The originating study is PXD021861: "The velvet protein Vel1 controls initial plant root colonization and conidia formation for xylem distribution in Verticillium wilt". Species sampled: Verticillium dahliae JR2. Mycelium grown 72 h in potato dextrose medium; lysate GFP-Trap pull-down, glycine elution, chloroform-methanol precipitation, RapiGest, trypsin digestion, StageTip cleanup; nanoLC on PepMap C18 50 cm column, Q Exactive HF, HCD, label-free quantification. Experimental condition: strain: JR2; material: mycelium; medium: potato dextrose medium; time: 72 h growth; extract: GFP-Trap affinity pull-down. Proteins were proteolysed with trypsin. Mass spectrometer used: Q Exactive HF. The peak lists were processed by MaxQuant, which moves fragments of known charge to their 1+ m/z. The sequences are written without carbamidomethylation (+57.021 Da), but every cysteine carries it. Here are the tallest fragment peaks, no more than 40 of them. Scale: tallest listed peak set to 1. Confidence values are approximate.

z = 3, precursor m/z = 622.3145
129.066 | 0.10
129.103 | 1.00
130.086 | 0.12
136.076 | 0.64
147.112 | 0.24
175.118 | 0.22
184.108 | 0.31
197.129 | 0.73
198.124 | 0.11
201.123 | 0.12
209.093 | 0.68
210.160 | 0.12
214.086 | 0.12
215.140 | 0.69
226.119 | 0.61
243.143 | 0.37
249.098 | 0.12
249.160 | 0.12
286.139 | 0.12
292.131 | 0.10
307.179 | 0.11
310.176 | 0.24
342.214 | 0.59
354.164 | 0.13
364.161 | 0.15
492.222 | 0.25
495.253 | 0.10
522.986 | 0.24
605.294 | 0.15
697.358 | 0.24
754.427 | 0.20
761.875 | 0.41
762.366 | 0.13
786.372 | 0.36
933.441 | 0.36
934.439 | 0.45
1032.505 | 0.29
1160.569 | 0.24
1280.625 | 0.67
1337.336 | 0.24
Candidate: NKVPEHQVFYQNAYK, probability 99%
Modifications: none
Molecular formula: C86H125N23O24
Calculated mass: 1863.9268 Da
Precursor error: -2.7 ppm
Matched intensity: 56%
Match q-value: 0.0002
Taxon: Verticillium dahliae
Measured neutral mass: 1863.922 Da
Identified fragments: y(1) (147.11) | y(2) (310.18) | y(4) (495.25) | y(6) (786.37) | y(7) (933.44) | y(8) (1032.51) | y(9) (1160.57) | y(12)++ (762.37) | b(2) (243.14) | b(3) (342.21) | y(1)-H2O (129.10) | y(1)-NH3 (130.09) | y(10)-NH3 (1280.63) | b(2)-NH3 (226.12) | int. VP (197.13) | int. PEH (364.16) | imm(Y) (136.08)